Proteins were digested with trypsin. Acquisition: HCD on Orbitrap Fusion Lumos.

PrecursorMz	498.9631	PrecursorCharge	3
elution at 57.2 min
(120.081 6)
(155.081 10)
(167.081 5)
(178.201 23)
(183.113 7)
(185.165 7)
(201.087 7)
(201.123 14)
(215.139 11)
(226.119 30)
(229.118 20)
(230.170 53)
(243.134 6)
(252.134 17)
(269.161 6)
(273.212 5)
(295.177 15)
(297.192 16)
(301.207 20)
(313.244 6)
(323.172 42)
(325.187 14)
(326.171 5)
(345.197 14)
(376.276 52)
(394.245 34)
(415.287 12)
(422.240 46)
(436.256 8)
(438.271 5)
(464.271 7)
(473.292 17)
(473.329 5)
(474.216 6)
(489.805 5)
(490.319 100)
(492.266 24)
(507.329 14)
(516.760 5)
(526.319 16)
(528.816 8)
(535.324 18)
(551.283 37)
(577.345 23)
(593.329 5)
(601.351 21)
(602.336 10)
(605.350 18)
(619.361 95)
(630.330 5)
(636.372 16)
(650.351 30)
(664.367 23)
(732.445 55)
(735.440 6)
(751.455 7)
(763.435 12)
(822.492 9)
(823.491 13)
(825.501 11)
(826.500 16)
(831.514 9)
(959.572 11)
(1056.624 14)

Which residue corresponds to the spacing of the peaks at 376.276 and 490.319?
Here the gap is 114.043, a match for asparagine (N) with its residue mass of 114.043.

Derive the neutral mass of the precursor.
Neutral mass: 1493.867 Da; formula: (m/z − 1.00728) × 3.

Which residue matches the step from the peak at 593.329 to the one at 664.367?
Observed difference: 71.038. Matching residue: alanine (A). Residue mass: 71.037.

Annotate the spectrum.
- y1 +K[TMT6plex], 376.28
- y2 +N, 490.32
- y3 +E, 619.36
- y4 +L, 732.45
- y5 +V, 831.51
- y7 +GA, 959.57
- y8 +P, 1056.62
- y8^2+, 528.82
- y9^2+ +P, 577.35
- b2 +ID, 229.12
- b6, 593.33
- b7 +A, 664.37
- b8 +V, 763.44
- y2-17, 473.29
- y3-18, 601.35
- y3-17, 602.34
- a2, 201.12
- a7, 636.37
- a8, 735.44
- internal-PG, 155.08
- internal-LE-28, 215.14
- internal-PGA, 226.12
- internal-LE, 243.13
- internal-PPG, 252.13
- internal-PPGA, 323.17
- internal-PGAV, 325.19
- internal-DIP, 326.17
- internal-PPGAV, 422.24
- internal-PGAVL, 438.27
- internal-PPGAVL, 535.32
- intact tag, 230.17

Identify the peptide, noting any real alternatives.
#1 IDIPPGAVLENK[TMT6plex] (prob. 99%)

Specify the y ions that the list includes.
y1, y2, y3, y4, y5, y7, y8 and y9.

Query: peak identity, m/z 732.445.
The m/z 732.445 peak is y4, meaning the last 4 residues (LENK), charge 1+.

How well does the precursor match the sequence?
The error is +1.2 ppm relative to the theoretical m/z of 498.9625.